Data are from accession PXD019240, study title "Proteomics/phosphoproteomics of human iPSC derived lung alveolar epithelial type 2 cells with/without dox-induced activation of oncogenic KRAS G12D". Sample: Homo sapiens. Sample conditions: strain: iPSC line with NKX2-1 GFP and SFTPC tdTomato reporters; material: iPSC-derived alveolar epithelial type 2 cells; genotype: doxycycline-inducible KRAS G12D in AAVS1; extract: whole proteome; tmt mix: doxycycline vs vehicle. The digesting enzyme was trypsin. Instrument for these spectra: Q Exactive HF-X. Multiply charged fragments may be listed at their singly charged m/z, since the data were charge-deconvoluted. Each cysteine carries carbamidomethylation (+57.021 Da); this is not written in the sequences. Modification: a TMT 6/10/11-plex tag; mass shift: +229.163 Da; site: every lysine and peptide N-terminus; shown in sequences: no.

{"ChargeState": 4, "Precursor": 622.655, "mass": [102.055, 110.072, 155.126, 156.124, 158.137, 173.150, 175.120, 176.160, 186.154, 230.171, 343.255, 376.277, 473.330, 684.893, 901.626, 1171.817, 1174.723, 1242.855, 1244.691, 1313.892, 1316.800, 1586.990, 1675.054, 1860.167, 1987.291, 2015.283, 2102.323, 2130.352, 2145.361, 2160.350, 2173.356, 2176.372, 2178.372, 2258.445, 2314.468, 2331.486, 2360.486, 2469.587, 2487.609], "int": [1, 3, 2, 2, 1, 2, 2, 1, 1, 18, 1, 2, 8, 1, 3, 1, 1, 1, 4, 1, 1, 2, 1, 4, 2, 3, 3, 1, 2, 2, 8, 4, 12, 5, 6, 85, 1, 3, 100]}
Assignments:
376.277	y(1)
473.330	y(2)
901.626	y(4)
1174.723	y(7)
1316.800	y(9)
2145.361	y(12)
343.255	b(1)
1171.817	b(4)
1242.855	b(5)
1313.892	b(6)
1586.990	b(9)
2015.283	b(11)
1987.291	a(11)
2487.609	precursor
102.055	E immonium
230.171	whole tag
Candidate sequences:
* LNKKAASGEAKPK (90%)
Monoisotopic mass: 2486.5923 Da; Share of listed intensity explained: 49%; Backbone bonds with an ion: 7 of 12; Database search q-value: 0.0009; Observed mass: 2486.591 Da